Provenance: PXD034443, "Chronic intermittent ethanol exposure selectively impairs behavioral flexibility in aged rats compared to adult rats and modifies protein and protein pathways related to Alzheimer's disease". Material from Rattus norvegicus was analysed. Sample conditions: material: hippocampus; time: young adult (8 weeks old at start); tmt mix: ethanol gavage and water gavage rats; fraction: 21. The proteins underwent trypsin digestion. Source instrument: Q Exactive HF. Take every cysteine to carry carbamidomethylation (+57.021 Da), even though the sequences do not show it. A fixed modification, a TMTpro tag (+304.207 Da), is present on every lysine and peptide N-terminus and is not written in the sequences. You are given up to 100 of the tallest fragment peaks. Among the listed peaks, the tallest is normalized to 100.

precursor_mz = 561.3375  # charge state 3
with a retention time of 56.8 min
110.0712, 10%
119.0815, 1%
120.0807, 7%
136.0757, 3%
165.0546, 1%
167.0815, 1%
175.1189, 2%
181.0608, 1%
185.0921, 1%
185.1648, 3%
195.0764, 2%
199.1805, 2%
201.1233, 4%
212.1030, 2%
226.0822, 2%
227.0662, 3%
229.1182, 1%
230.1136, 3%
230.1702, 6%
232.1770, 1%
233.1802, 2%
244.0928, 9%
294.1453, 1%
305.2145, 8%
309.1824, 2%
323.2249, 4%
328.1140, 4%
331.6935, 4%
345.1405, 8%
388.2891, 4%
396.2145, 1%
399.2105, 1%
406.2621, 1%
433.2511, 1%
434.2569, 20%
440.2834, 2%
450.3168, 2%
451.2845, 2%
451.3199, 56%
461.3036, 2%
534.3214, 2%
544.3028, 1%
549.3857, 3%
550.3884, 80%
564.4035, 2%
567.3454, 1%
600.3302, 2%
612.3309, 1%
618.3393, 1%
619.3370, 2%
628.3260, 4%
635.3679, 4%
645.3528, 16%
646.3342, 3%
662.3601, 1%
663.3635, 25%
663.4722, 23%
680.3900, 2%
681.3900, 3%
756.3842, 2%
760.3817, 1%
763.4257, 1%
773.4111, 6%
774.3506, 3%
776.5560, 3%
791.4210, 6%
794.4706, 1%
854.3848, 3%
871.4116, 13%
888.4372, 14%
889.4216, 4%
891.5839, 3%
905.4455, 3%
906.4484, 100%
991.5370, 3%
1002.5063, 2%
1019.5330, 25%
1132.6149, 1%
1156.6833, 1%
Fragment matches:
  451.32 y1+ +K
  550.39 y2+ +V
  663.47 y3+ +I
  776.56 y4+ +L
  891.58 y5+ +D
  434.26 b1+ +E
  663.36 b3+ +QT
  791.42 b4+ +Q
  906.45 b5+ +D
  1019.53 b6+ +L
  1132.61 b7+ +I
  544.30 b2-H2O+
  645.35 b3-H2O+
  646.33 b3-NH3+
  773.41 b4-H2O+
  888.44 b5-H2O+
  889.42 b5-NH3+
  1002.51 b6-NH3+
  406.26 a1+
  534.32 a2+
  635.37 a3+
  763.43 a4+
  991.54 a6+
  201.12 internal-DL-CO
  212.10 internal-QT-H2O
  229.12 internal-DL
  230.11 internal-QT
  244.09 internal-QD
  345.14 internal-TQD
  305.21 whole tag
Proposed peptides:
#1 EQTQDLIVK [0.99]
Mods: only the fixed ones
Chemical formula: C62[13C]14H130N14[15N]4O23
Theoretical neutral mass: 1680.9907 Da
Intensity explained: 77%
Source protein: Conserved oligomeric Golgi complex subunit 6 (Cog6, Q68FP9)
Location: 127-135
Taxon: Rattus norvegicus
Neutral mass: 1680.991 Da
Order taken from the database: Q2-T3